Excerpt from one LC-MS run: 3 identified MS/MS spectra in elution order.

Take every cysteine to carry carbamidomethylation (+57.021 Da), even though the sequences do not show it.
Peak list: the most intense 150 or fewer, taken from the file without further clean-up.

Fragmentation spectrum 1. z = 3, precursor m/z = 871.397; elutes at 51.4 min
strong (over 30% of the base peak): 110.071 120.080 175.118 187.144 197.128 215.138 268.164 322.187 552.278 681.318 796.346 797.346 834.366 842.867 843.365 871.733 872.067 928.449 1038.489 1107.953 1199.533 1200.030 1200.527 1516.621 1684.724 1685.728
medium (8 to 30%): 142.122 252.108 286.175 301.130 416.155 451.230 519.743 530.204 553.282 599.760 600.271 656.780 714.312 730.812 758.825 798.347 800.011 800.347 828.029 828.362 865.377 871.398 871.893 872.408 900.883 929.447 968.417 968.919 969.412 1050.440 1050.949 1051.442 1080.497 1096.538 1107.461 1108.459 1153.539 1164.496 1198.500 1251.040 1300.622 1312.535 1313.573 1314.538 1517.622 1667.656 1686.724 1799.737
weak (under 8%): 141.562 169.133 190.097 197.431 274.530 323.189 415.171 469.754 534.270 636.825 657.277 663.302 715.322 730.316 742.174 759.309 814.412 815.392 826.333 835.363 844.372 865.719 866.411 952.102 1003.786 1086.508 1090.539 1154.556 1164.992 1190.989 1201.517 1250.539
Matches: {"LTALDYHNPAGFNCKDETEFRN": "99%"}
Backbone bonds with an ion: 11 of 21 | Species: Homo sapiens
Marked peaks: 871.733 precursor+++ isotope; 268.164 b_3-H2O; 197.128 b_2-H2O; 872.067 precursor+++ 2nd isotope; 1038.489 y_8; 187.144 a_2; 1200.030 y_20++ isotope; 1200.527 y_20++ 2nd isotope; 928.449 b_8; 1684.724 y_14; 1199.533 y_20++; 1685.728 y_14 isotope; 834.366 y_14-NH3++; 120.080 imm. F; 842.867 y_14++; 215.138 b_2; 110.071 imm. H; 843.365 y_14++ isotope; 1516.621 y_12; 929.447 b_8 isotope; 1198.500 y_9; 871.398 precursor+++; 872.408 precursor+++ 3rd isotope; 1312.535 y_10; 1153.539 b_11; 656.780 y_10++; 286.175 b_3; 968.417 y_16++; 599.760 y_9++; 968.919 y_16++ isotope; 1096.538 b_10; 1686.724 y_14 2nd isotope; 416.155 internal DYH; 865.377 precursor-H2O+++; 1517.622 y_12 isotope; 301.130 internal YH; 758.825 y_12++; 1107.461 y_18++; 252.108 internal HN; 1300.622 b_12; 730.812 y_11++ isotope; 519.743 y_8++; 657.277 y_10++ isotope; 865.719 precursor-H2O+++ isotope; 814.412 b_7; 415.171 internal YHN; 730.316 y_11++

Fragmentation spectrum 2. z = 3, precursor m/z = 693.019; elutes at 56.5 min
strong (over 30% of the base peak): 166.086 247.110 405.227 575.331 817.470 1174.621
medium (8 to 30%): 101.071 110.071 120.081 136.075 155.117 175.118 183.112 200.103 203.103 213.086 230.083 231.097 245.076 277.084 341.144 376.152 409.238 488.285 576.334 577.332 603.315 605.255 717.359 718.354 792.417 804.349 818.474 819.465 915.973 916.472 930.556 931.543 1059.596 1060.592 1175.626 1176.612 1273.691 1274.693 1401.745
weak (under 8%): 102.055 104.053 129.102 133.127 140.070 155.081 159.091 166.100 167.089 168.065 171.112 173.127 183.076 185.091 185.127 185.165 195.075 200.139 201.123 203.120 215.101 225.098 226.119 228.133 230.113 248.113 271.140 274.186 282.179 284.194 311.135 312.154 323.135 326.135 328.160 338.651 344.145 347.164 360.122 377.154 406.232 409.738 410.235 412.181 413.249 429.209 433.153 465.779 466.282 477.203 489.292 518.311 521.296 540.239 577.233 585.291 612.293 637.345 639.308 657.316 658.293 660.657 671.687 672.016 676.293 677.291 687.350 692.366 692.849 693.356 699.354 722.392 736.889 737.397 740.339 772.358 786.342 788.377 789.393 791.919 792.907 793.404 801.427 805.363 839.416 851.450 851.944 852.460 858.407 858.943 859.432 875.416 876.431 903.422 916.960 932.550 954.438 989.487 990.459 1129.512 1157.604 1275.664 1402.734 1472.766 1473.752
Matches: {"VM[Oxidation]ETQAQVDELKGIMVRN": "99%"}
Backbone bonds with an ion: 11 of 17 | Species: Homo sapiens
Marked peaks: 817.470 y_7; 1174.621 y_10; 247.110 b_2; 1175.626 y_10 isotope; 1273.691 y_11; 101.071 imm. Q; 818.474 y_7 isotope; 930.556 y_8; 1059.596 y_9; 1274.693 y_11 isotope; 1401.745 y_12; 376.152 b_3; 183.112 b_2-CH4SO; 804.349 b_7; 916.472 y_16++ isotope; 915.973 y_16++; 409.238 y_7++; 1060.592 y_9 isotope; 792.417 y_14-NH3++; 605.255 b_5; 903.422 b_8; 465.779 y_8++; 102.055 imm. E; 672.016 precursor-CH4SO+++ isotope; 637.345 y_11++; 676.293 b_6; 521.296 y_9-H2O++; 791.919 y_14-H2O++; 851.450 y_15++; 248.113 b_2 isotope; 477.203 b_4; 612.293 b_6-CH4SO; 312.154 b_3-CH4SO; 328.160 internal QAQ; 104.053 imm. M; 409.738 y_7++ isotope; 671.687 precursor-CH4SO+++; 989.487 y_17++; 677.291 b_6 isotope; 344.145 internal VDE; 326.135 internal VDE-H2O; 466.282 y_8++ isotope; 786.342 b_7-H2O; 429.209 internal TQAQ; 377.154 b_3 isotope; 658.293 b_6-H2O; 1157.604 y_10-NH3; 736.889 y_13++

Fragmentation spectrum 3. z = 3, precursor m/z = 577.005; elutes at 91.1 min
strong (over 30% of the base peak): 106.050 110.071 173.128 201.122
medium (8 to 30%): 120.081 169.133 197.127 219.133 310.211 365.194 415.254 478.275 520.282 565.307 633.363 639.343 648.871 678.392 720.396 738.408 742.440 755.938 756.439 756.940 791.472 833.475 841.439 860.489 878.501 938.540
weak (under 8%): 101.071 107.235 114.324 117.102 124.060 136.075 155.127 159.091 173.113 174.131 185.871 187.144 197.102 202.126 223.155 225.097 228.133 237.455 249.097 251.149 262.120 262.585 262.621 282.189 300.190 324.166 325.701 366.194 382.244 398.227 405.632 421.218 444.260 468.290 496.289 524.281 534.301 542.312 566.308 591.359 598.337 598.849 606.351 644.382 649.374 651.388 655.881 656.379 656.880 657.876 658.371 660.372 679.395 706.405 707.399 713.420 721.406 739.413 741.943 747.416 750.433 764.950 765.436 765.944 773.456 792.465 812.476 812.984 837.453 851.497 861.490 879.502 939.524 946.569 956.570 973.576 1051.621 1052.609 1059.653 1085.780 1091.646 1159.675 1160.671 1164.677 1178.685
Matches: {"SLVQHILSLVSHPVLS": "99%"}
Backbone bonds with an ion: 13 of 15 | Species: Homo sapiens
Marked peaks: 173.128 a_2; 110.071 imm. H; 201.122 b_2; 106.050 y_1; 415.254 y_4; 365.194 internal VQH; 678.392 b_6; 565.307 b_5; 197.127 internal PV; 938.540 y_9; 755.938 b_14++; 648.871 b_12-H2O++; 169.133 internal PV-CO; 738.408 y_7; 791.472 b_7; 860.489 b_8-H2O; 219.133 y_2; 756.439 b_14++ isotope; 756.940 b_14++ 2nd isotope; 639.343 y_6; 878.501 b_8; 833.475 y_8-H2O; 478.275 internal LVQH; 720.396 y_7-H2O; 310.211 internal PVL; 174.131 a_2 isotope; 651.388 y_12++; 225.097 internal SH; 534.301 y_5-H2O; 228.133 internal VQ; 251.149 internal HI; 496.289 b_9++; 679.395 b_6 isotope; 973.576 b_9-H2O; 421.218 internal VSHP; 879.502 b_8 isotope; 300.190 b_3; 649.374 b_12-H2O++ isotope; 657.876 b_12++; 706.405 b_13++; 739.413 y_7 isotope; 566.308 b_5 isotope; 812.476 b_15++; 223.155 internal HI-CO; 812.984 b_15++ isotope; 1160.671 b_11-NH3; 660.372 b_6-H2O; 773.456 b_7-H2O; 197.102 internal SH-CO; 324.166 internal VSH; 764.950 y_14++; 1051.621 y_10; 366.194 internal VQH isotope; 851.497 y_8; 1159.675 b_11-H2O; 1164.677 y_11; 202.126 b_2 isotope; 861.490 b_8-H2O isotope; 747.416 b_14-NH3++; 101.071 imm. Q

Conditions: The sample material stems from Homo sapiens. Fragmentation type: HCD.